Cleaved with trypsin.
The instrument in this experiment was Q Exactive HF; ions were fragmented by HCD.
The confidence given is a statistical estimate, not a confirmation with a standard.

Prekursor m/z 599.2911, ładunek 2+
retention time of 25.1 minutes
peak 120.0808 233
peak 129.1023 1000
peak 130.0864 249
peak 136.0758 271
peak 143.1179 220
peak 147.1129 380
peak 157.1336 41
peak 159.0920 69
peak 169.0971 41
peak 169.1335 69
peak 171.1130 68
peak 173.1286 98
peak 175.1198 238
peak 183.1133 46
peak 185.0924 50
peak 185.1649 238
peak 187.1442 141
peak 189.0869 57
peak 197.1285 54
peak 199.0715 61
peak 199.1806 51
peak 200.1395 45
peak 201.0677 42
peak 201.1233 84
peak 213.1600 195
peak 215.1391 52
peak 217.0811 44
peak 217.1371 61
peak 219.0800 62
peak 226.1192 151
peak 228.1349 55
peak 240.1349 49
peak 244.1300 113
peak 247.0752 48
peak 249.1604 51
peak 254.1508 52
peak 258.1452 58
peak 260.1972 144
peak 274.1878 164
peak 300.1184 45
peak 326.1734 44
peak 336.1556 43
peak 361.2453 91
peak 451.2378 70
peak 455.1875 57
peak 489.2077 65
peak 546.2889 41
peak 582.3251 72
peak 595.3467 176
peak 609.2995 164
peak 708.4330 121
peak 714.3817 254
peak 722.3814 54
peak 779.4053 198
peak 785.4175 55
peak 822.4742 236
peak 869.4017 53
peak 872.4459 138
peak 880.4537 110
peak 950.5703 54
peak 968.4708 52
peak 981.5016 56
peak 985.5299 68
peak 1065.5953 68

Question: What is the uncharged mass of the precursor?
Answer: (m/z − 1.00728) × 2 = 1196.568 Da.

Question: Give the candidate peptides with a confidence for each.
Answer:
1. DTTTGISAFER [0.99]

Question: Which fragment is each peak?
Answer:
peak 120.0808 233 imm F
peak 129.1023 1000 ?
peak 130.0864 249 ?
peak 136.0758 271 ?
peak 143.1179 220 ?
peak 147.1129 380 ?
peak 157.1336 41 ?
peak 159.0920 69 ?
peak 169.0971 41 ?
peak 169.1335 69 ?
peak 171.1130 68 ?
peak 173.1286 98 ?
peak 175.1198 238 y1
peak 183.1133 46 ?
peak 185.0924 50 ?
peak 185.1649 238 ?
peak 187.1442 141 ?
peak 189.0869 57 a2
peak 197.1285 54 ?
peak 199.0715 61 b2-H2O
peak 199.1806 51 ?
peak 200.1395 45 ?
peak 201.0677 42 ?
peak 201.1233 84 ?
peak 213.1600 195 ?
peak 215.1391 52 ?
peak 217.0811 44 b2
peak 217.1371 61 ?
peak 219.0800 62 ?
peak 226.1192 151 ?
peak 228.1349 55 ?
peak 240.1349 49 ?
peak 244.1300 113 ?
peak 247.0752 48 ?
peak 249.1604 51 ?
peak 254.1508 52 ?
peak 258.1452 58 ?
peak 260.1972 144 ?
peak 274.1878 164 ?
peak 300.1184 45 b3-H2O
peak 326.1734 44 ?
peak 336.1556 43 ?
peak 361.2453 91 ?
peak 451.2378 70 ?
peak 455.1875 57 ?
peak 489.2077 65 ?
peak 546.2889 41 ?
peak 582.3251 72 ?
peak 595.3467 176 ?
peak 609.2995 164 y5
peak 708.4330 121 ?
peak 714.3817 254 ?
peak 722.3814 54 y6
peak 779.4053 198 y7
peak 785.4175 55 ?
peak 822.4742 236 ?
peak 869.4017 53 ?
peak 872.4459 138 ?
peak 880.4537 110 y8
peak 950.5703 54 ?
peak 968.4708 52 ?
peak 981.5016 56 y9
peak 985.5299 68 ?
peak 1065.5953 68 ?
Probable second peptide in the scan: MDKNISFTLK (2+), giving y1 147.1129, b2 247.0752, y2 260.1972, y3 361.2453, y5 595.3467, y6 708.4330, y7 822.4742, y8 950.5703, y9 1065.5953